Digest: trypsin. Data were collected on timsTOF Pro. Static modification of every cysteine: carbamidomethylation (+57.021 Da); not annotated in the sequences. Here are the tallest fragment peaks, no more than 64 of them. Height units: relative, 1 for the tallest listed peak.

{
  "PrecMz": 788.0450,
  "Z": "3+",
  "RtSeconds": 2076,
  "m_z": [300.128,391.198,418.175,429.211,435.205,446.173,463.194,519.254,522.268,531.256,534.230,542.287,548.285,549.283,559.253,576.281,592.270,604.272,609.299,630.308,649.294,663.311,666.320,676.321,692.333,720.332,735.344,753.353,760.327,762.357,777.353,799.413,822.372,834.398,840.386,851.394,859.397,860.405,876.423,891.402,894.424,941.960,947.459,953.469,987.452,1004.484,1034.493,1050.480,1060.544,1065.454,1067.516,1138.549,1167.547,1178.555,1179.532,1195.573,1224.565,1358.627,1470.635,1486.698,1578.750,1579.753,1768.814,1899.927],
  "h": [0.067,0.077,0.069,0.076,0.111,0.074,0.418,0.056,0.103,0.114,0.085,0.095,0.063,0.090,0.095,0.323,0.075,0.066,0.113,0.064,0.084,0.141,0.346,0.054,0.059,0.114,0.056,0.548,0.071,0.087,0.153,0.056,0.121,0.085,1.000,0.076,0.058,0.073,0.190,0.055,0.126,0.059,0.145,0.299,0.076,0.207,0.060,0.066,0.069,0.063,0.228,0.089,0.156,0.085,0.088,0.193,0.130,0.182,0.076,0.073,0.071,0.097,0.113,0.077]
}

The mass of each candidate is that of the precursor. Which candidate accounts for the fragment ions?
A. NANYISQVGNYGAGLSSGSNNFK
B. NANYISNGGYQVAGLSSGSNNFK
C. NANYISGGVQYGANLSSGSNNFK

Option: C; peptide: NANYISGGVQYGANLSSGSNNFK. In terms of matched b and y ions, the counts are 14 for A, 13 for B and 22 for C.

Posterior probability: 0.99
Marked peaks: y8 at 840.386 | y7 at 753.353 | b4 at 463.194 | y6 at 666.320 | b5 at 576.281 | y9 at 953.469 | y10 at 1067.516 | b10 at 1004.484 | y12 at 1195.573 | b9 at 876.423 | y13 at 1358.627 | b11 at 1167.547 | b8 at 777.353 | b6 at 663.311 | b12 at 1224.565 | y8-H2O at 822.372 | b7 at 720.332 | y5 at 609.299 | y18-H2O at 1768.814 | y4 at 522.268 | b5-NH3 at 559.253 | y11 at 1138.549 | y12-NH3 at 1178.555 | y6-NH3 at 649.294 | y19 at 1899.927 | y3-NH3 at 391.198 | b10-NH3 at 987.452 | y5-NH3 at 592.270 | y14 at 1486.698 | b8-NH3 at 760.327 | b3 at 300.128 | y10-NH3 at 1050.480 | a5 at 548.285 | a7 at 692.333 | y19-NH3++ at 941.960 | b9-NH3 at 859.397 | y7-H2O at 735.344